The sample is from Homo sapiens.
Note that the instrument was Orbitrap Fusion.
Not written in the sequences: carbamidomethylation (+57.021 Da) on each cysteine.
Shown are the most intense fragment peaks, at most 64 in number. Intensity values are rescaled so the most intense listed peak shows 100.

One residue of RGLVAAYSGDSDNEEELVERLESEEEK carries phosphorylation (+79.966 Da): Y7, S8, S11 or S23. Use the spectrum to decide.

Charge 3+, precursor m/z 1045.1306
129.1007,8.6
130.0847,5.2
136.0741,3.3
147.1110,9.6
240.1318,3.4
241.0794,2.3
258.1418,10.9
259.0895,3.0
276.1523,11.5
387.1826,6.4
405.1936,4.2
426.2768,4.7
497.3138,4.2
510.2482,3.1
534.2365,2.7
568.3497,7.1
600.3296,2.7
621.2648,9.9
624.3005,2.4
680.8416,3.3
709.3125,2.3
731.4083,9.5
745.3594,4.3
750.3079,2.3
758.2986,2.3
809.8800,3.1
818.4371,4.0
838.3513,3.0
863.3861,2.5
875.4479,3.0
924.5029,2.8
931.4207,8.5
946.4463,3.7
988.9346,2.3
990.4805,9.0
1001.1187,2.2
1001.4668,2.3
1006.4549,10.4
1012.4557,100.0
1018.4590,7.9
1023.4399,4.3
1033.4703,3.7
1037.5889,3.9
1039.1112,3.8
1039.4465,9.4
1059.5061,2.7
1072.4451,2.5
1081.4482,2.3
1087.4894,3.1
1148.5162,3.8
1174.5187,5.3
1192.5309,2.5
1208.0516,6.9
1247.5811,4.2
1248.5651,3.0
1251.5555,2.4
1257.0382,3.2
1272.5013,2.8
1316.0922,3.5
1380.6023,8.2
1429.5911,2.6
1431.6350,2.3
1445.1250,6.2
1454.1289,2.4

The observation of b8 at 818.4371, b9 at 875.4479 and b10 at 990.4805 is consistent with S11 and inconsistent with S8. Putting the modification on S11 matches b7 at 731.4083, b8 at 818.4371 and b10 at 990.4805; putting it on Y7 does not. y5 at 621.2648, y12^2 at 745.3594 and y15^2 at 931.4207 can be matched with the modification on S11, but not with it on S23. It sits on S11: RGLVAAYSGDS[+79.9663]DNEEELVERLESEEEK.

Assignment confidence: 99%
Peak labels: parent-H3PO4^3 at 1012.46, y2 at 276.15, y2-H2O at 258.14, y5 at 621.26, y1 at 147.11, b7 at 731.41, parent-NH3^3 at 1039.45, b10 at 990.48, y1-H2O at 129.10, y15^2 at 931.42, b25-H3PO4^2 at 1380.60, b6 at 568.35, b22-H3PO4^2 at 1208.05, y3-H2O at 387.18, b26-H3PO4^2 at 1445.13, b12-H3PO4 at 1174.52, y1-NH3 at 130.08, b4 at 426.28, y12^2 at 745.36, y17-H3PO4^2 at 1023.44, y3 at 405.19, y10 at 1247.58, b5 at 497.31, b8 at 818.44, parent-H2O^3 at 1039.11, y9 at 1148.52, b24-H3PO4^2 at 1316.09, Y immonium at 136.07, y11^2 at 680.84, b22^2 at 1257.04, y13^2 at 809.88, y8^2 at 510.25, y10 13C at 1248.57, b9 at 875.45, b16-H3PO4^2 at 838.35, int EE at 259.09, b12 at 1272.50, b11-H3PO4 at 1059.51, y4 at 534.24, b25^2 at 1429.59, y7 at 863.39, y17^2 at 1072.45, b21^2 at 1192.53, b23-H3PO4^2 at 1251.56, y10^2 at 624.30, y6 at 750.31, b14-H3PO4^2 at 709.31, b14^2 at 758.30, int EE-H2O at 241.08, y8-H2O at 1001.47, y16^2 at 988.93